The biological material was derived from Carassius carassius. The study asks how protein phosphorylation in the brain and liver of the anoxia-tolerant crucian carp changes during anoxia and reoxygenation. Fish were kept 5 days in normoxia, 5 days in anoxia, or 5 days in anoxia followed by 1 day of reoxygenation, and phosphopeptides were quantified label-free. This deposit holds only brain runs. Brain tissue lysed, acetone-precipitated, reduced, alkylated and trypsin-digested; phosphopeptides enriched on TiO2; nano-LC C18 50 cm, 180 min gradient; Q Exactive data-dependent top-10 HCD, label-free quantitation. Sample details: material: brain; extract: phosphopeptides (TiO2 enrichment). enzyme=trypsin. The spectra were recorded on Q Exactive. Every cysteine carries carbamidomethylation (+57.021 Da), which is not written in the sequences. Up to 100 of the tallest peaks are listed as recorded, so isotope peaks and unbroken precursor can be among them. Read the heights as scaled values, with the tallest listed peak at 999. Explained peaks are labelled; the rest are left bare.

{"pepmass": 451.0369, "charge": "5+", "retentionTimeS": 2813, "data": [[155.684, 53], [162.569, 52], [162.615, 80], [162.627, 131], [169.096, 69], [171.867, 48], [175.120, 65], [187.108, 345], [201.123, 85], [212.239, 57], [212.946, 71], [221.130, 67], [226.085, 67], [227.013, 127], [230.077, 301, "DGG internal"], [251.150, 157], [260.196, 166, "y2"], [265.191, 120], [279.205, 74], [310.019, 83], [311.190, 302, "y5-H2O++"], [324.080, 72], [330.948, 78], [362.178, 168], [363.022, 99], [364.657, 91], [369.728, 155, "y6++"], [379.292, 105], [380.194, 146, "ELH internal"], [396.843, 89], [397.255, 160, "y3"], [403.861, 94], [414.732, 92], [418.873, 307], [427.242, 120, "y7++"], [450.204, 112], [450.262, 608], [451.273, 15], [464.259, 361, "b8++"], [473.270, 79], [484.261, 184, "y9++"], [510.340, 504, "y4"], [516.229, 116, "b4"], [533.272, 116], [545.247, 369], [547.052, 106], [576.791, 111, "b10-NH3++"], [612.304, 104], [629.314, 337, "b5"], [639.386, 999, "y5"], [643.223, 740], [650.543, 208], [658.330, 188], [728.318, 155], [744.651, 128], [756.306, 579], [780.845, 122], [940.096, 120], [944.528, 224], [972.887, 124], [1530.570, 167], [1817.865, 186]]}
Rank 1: KEEELKAVQNDGGDVELHLK
ID confidence: secure
Modifications: none | Molecular formula: C96H159N27O35 | Calculated monoisotopic mass: 2250.1492 Da | Neutral mass: 2250.148 Da | Residues whose order the peaks leave open: K1-E4, K6-V8, Q9-D11, L19-K20